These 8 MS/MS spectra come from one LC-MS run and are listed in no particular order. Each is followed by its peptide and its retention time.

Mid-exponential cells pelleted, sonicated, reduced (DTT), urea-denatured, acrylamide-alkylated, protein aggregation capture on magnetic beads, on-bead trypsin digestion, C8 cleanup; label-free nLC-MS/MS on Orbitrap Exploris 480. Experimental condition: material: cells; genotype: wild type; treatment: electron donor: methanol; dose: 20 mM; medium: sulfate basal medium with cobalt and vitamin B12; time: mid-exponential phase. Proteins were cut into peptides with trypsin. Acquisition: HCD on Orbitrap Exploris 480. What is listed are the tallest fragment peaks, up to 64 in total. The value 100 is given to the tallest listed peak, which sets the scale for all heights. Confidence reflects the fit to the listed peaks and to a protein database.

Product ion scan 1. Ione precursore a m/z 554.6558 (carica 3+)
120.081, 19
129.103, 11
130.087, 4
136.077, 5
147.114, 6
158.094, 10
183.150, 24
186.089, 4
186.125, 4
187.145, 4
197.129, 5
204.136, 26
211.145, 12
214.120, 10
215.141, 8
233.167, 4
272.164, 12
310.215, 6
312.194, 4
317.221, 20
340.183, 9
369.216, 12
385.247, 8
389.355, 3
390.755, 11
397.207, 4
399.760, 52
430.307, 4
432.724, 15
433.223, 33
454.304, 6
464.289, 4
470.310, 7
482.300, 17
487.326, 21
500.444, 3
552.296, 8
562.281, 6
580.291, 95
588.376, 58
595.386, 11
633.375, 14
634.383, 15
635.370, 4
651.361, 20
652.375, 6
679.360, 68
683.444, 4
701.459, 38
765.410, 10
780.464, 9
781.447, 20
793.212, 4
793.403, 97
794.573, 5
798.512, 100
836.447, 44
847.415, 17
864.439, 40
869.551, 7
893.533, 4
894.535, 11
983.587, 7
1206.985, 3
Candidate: RFEFVNAPLTGILGK
How sure: high
Annotated peaks: 120.081 [imm. F] | 129.103 [y1-H2O] | 130.087 [y1-NH3] | 147.114 [y1] | 158.094 [internal NA-CO] | 183.150 [internal PL-CO] | 186.089 [internal NA] | 186.125 [y2-H2O] | 187.145 [internal LT-CO] | 197.129 [internal LT-H2O] | 204.136 [y2] | 211.145 [internal PL] | 214.120 [internal VN] | 215.141 [internal LT] | 272.164 [internal LTG] | 312.194 [internal PLT] | 317.221 [y3] | 340.183 [b5 2+] | 369.216 [internal PLTG] | 385.247 [internal LTGI] | 390.755 [y8-H2O 2+] | 397.207 [b6 2+] | 399.760 [y8 2+] | 430.307 [y4] | 432.724 [b7 2+] | 433.223 [b3] | 482.300 [internal PLTGI] | 487.326 [y5] | 552.296 [a4] | 562.281 [b4-H2O] | 580.291 [b4] | 588.376 [y6] | 595.386 [internal PLTGIL] | 651.361 [a5] | 679.360 [b5] | 683.444 [y7-H2O] | 701.459 [y7] | 765.410 [a6] | 793.403 [b6] | 798.512 [y8] | 836.447 [a7] | 847.415 [b7-NH3] | 864.439 [b7] | 869.551 [y9] | 983.587 [y10]
RT: 37.3 min

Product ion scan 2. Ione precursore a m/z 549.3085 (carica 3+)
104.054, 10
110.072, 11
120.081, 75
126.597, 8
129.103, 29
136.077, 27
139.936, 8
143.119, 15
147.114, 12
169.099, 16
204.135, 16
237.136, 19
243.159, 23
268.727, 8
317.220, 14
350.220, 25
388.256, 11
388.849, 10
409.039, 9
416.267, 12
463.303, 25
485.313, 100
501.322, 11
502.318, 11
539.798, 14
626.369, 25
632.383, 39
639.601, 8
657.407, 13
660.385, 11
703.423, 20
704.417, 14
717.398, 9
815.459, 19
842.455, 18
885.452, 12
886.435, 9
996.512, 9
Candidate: VHLLYTDTAFPALGK
How sure: high
Annotated peaks: 110.072 [imm. H] | 120.081 [imm. F] | 129.103 [y1-H2O] | 136.077 [imm. Y] | 147.114 [y1] | 169.099 [internal PA] | 204.135 [y2] | 237.136 [b2] | 243.159 [y5 2+] | 317.220 [y3] | 350.220 [b3] | 388.256 [y4] | 463.303 [b4] | 485.313 [y5] | 626.369 [b5] | 632.383 [y6] | 703.423 [y7] | 842.455 [b7] | 996.512 [b9-H2O]
RT: 32.6 min

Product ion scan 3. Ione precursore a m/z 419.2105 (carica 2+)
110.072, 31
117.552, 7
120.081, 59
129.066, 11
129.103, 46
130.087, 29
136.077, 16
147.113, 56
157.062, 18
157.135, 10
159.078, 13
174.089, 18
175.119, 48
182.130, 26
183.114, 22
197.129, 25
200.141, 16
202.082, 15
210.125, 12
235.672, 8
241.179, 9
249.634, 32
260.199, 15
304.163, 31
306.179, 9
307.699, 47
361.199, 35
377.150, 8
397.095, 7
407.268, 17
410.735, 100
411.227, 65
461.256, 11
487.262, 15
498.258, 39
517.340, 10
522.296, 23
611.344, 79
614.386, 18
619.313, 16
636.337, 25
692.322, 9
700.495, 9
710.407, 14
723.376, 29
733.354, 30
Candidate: NSNDFLK
How sure: high
Annotated peaks: 120.081 [imm. F] | 129.103 [y1-H2O] | 130.087 [y1-NH3] | 147.113 [y1] | 174.089 [a2] | 202.082 [b2] | 260.199 [y2] | 377.150 [internal NDF] | 407.268 [y3] | 522.296 [y4] | 619.313 [y5-NH3] | 636.337 [y5] | 723.376 [y6]
RT: 16.9 min

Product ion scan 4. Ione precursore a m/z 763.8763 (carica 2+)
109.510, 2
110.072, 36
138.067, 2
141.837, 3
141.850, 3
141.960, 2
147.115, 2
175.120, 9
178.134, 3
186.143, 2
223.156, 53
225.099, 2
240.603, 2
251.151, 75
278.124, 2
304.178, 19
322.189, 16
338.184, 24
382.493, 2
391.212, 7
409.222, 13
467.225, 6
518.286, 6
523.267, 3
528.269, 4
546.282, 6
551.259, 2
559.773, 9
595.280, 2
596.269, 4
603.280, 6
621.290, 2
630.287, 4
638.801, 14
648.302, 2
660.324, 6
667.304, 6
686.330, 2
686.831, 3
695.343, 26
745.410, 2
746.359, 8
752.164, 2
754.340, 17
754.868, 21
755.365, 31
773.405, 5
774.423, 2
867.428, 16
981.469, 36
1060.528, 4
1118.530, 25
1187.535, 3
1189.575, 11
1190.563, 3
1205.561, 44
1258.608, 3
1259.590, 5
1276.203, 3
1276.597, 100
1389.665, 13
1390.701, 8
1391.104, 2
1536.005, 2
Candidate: HLASHNLSAEEYR
How sure: high
Annotated peaks: 110.072 [imm. H] | 175.120 [y1] | 223.156 [a2] | 225.099 [internal SH] | 251.151 [b2] | 304.178 [b3-H2O] | 322.189 [b3] | 338.184 [y2] | 391.212 [b4-H2O] | 409.222 [b4] | 467.225 [y3] | 518.286 [a5] | 528.269 [b5-H2O] | 546.282 [b5] | 551.259 [y9-NH3 2+] | 559.773 [y9 2+] | 595.280 [b11 2+] | 596.269 [y4] | 603.280 [y10 2+] | 630.287 [y11-NH3 2+] | 638.801 [y11 2+] | 660.324 [b6] | 667.304 [y5] | 686.330 [y12-H2O 2+] | 686.831 [y12-NH3 2+] | 695.343 [y12 2+] | 745.410 [a7] | 754.340 [y6] | 754.868 [parent-H2O 2+] | 755.365 [parent-NH3 2+] | 773.405 [b7] | 867.428 [y7] | 981.469 [y8] | 1060.528 [b10] | 1118.530 [y9] | 1187.535 [y10-H2O] | 1189.575 [b11] | 1205.561 [y10] | 1276.597 [y11] | 1389.665 [y12]
RT: 12.9 min

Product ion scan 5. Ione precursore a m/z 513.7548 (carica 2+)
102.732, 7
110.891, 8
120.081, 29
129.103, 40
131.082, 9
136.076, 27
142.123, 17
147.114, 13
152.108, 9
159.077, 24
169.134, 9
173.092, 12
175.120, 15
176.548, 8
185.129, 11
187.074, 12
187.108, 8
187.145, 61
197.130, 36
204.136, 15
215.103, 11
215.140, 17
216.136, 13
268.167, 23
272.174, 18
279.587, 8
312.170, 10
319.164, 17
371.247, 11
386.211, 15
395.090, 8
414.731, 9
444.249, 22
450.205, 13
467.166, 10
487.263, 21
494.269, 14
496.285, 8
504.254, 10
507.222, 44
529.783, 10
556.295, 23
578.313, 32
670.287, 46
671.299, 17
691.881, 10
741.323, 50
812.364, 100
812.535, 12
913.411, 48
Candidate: LTAAYGMDGK
How sure: high
Annotated peaks: 129.103 [y1-H2O] | 136.076 [imm. Y] | 147.114 [y1] | 173.092 [internal TA] | 187.108 [y2-NH3] | 187.145 [a2] | 197.130 [b2-H2O] | 204.136 [y2] | 215.140 [b2] | 268.167 [b3-H2O] | 319.164 [y3] | 450.205 [y4] | 507.222 [y5] | 670.287 [y6] | 741.323 [y7] | 812.364 [y8] | 913.411 [y9]
RT: 17.0 min

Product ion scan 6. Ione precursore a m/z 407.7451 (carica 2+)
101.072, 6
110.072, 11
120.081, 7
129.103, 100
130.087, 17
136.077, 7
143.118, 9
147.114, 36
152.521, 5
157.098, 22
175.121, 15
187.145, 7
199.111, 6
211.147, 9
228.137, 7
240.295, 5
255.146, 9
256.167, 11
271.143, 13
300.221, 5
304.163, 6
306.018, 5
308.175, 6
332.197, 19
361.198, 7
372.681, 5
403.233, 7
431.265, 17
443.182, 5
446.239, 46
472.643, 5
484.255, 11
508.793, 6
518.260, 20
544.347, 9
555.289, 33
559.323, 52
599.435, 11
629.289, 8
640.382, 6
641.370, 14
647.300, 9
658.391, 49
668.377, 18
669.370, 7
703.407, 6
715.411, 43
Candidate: GVNLVGQK
How sure: high
Annotated peaks: 101.072 [imm. Q] | 129.103 [a2] | 130.087 [y1-NH3] | 147.114 [y1] | 157.098 [b2] | 228.137 [internal NL] | 271.143 [b3] | 332.197 [y3] | 431.265 [y4] | 544.347 [y5] | 640.382 [a7] | 641.370 [y6-NH3] | 658.391 [y6] | 668.377 [b7]
RT: 13.9 min

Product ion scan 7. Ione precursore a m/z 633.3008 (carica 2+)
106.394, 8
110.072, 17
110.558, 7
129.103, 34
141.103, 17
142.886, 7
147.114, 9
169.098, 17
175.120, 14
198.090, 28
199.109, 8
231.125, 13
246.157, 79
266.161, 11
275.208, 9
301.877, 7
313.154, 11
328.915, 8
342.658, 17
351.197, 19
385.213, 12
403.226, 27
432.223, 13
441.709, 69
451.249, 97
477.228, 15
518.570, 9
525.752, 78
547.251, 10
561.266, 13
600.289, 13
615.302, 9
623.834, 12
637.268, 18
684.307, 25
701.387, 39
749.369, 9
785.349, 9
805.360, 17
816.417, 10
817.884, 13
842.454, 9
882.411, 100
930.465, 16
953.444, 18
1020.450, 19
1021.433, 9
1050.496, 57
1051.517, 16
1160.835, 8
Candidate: GSAPAPTHDADAR
How sure: high
Annotated peaks: 110.072 [imm. H] | 141.103 [internal AP-CO] | 169.098 [internal AP] | 175.120 [y1] | 198.090 [b3-H2O] | 199.109 [internal PT] | 246.157 [y2] | 313.154 [b4] | 342.658 [y6 2+] | 432.223 [y4] | 441.709 [y8 2+] | 477.228 [y9 2+] | 525.752 [y10 2+] | 547.251 [y5] | 561.266 [y11 2+] | 684.307 [y6] | 785.349 [y7] | 882.411 [y8] | 953.444 [y9] | 1020.450 [b11] | 1050.496 [y10]
RT: 7.3 min

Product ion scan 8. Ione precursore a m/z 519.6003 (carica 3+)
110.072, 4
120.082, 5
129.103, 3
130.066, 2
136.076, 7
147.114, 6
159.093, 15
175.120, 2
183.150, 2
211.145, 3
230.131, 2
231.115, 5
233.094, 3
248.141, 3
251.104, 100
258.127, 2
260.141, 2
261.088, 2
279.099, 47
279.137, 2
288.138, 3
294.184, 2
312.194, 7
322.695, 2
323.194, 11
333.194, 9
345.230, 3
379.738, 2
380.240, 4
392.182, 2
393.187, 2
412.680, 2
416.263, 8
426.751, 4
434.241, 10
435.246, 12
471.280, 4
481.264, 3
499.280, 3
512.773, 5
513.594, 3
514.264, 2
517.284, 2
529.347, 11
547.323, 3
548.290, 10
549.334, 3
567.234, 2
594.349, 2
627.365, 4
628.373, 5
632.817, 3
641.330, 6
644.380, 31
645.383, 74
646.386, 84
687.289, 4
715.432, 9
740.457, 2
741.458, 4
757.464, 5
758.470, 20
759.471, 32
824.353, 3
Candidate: QFWAGDHWLAIGR
How sure: high
Annotated peaks: 110.072 [imm. H] | 120.082 [imm. F] | 159.093 [imm. W] | 175.120 [y1] | 248.141 [a2] | 258.127 [b2-H2O] | 345.230 [y3] | 412.680 [b7-H2O 2+] | 416.263 [y4] | 426.751 [y7 2+] | 512.773 [y9 2+] | 513.594 [parent-H2O 3+] | 529.347 [y5] | 548.290 [y10 2+] | 632.817 [y11-NH3 2+] | 641.330 [y11 2+] | 687.289 [b6-H2O] | 715.432 [y6] | 824.353 [b7-H2O]
Probable co-eluting peptide: DYLPLTWK (2+, m/z 518.28): 147.114 [y1] | 279.099 [b2] | 333.194 [y2] | 392.182 [b3] | 434.241 [y3] | 547.323 [y4] | 644.380 [y5] | 757.464 [y6]
RT: 35.5 min